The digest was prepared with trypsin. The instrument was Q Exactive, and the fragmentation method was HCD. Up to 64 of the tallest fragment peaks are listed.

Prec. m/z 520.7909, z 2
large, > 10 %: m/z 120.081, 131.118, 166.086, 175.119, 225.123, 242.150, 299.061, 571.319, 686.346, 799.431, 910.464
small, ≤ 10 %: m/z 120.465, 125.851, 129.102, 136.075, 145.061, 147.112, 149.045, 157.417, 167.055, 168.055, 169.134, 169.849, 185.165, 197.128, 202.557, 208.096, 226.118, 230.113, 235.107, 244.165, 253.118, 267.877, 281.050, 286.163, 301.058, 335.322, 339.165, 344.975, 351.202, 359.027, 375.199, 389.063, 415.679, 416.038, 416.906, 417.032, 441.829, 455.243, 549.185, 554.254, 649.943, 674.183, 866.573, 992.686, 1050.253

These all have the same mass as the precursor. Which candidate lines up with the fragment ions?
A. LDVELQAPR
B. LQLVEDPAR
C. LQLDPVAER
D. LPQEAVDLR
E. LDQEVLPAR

Candidate C. The b and y ions that match come to 1 for A, 4 for B, 7 for C, 1 for D and 1 for E.

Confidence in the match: 0.99
Ions assigned: 169.134 = int(PV-CO), 175.119 = y1, 197.128 = int(PV), 225.123 = b2-NH3, 242.150 = b2, 286.163 = y5^2, 375.199 = y3, 455.243 = y8-H2O^2, 571.319 = y5, 686.346 = y6, 799.431 = y7, 910.464 = y8-NH3